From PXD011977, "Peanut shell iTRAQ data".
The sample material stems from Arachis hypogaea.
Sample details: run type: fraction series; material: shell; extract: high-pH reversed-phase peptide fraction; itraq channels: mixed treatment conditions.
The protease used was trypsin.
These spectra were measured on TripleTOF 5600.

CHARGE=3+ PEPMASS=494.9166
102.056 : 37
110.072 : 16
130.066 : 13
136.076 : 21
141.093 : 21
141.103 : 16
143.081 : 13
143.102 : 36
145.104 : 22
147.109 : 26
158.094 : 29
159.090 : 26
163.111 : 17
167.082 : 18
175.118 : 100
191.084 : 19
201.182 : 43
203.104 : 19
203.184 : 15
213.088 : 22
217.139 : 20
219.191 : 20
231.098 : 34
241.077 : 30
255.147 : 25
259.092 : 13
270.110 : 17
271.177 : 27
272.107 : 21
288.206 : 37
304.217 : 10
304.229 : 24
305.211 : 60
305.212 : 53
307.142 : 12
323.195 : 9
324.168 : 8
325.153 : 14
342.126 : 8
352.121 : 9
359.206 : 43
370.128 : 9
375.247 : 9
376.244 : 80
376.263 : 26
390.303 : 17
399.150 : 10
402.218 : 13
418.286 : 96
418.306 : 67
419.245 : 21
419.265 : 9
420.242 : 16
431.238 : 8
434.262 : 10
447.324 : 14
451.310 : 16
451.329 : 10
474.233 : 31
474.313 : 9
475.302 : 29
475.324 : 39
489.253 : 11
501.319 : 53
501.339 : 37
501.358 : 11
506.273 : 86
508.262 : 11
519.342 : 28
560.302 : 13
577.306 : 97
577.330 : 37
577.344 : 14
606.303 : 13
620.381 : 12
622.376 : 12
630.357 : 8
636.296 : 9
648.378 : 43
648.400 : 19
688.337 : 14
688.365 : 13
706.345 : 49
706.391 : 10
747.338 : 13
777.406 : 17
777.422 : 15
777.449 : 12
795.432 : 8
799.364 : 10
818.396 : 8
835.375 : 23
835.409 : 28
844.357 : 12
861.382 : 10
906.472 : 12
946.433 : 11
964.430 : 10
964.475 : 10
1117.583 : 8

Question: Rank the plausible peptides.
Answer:
1. (itraq8)-AVFNSWDSPR (0.99)

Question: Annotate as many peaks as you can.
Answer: 158.094 [y1-NH3] | 159.090 [immonium W] | 175.118 [y1] | 255.147 [y2-NH3] | 305.212 [whole tag] | 359.206 [y3] | 376.244 [b1] | 447.324 [a2] | 474.233 [y4] | 475.324 [b2] | 489.253 [precursor-NH3^3] | 622.376 [b3] | 747.338 [y6] | 844.357 [y7-NH3] | 861.382 [y7]

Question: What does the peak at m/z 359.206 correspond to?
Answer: At m/z 359.206: y3, corresponding to the last 3 residues (SPR), charge 1+.

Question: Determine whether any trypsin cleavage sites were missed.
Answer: No.

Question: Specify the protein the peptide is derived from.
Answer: pyruvate, phosphate dikinase (Ahy_B01g055796, A0A445AX59), residues 292 to 301; number of other genes with the same peptide: 1.